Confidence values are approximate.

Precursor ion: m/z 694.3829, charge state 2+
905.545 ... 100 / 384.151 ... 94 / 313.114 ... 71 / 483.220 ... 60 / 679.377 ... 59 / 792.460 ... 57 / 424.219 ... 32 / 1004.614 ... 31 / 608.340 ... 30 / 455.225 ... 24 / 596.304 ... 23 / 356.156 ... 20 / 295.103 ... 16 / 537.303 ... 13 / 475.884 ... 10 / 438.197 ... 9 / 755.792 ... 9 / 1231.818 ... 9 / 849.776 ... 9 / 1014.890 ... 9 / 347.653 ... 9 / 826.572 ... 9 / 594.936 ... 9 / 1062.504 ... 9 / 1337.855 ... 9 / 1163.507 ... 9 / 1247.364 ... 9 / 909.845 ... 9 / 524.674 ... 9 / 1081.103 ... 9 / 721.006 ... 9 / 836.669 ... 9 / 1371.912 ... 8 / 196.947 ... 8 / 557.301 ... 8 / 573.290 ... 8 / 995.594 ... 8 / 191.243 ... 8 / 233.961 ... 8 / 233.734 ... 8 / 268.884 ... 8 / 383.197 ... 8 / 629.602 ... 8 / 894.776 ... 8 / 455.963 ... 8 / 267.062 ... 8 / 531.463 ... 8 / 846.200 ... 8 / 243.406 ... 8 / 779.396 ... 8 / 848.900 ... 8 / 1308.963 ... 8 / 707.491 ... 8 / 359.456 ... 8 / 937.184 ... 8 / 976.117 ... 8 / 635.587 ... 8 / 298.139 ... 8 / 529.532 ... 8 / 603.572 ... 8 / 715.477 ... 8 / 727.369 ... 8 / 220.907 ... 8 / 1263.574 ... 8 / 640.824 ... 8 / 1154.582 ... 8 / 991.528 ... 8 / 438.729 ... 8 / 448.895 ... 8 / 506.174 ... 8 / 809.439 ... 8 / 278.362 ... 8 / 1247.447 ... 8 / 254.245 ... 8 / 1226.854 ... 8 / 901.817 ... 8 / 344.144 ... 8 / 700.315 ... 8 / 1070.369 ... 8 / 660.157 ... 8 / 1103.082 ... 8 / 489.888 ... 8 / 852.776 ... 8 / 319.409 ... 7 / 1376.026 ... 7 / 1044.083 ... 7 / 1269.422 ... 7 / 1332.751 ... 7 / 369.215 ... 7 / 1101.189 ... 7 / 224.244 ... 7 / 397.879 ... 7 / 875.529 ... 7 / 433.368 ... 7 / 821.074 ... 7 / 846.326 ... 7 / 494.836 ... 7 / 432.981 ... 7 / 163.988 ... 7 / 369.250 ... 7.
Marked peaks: y4 424.22, y5 537.30, y6 608.34, y7 679.38, y8 792.46, y9 905.55, y10 1004.61, b3 313.11, b4 384.15, b5 483.22, b6 596.30, b3-H2O 295.10, a4 356.16, a5 455.23, LLAA internal 369.25
Rank 1: [Gln->pyro-Glu]-QSNAVLLAAIGGYK (prob. 0.99)
Bond coverage: 8 of 13
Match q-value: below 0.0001
Taxon: Chlamydomonas reinhardtii
Measured neutral mass: 1386.751 Da

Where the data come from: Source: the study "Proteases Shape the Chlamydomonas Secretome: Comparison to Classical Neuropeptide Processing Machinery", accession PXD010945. Species of origin: Chlamydomonas reinhardtii. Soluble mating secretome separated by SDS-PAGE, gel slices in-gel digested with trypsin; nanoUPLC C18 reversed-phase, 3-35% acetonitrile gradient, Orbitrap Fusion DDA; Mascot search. Conditions of this sample: material: soluble secretome of mating gametes; extract: SDS-PAGE gel slice, tryptic digest. Protease for the digest: trypsin. Instrument of acquisition: Orbitrap Fusion.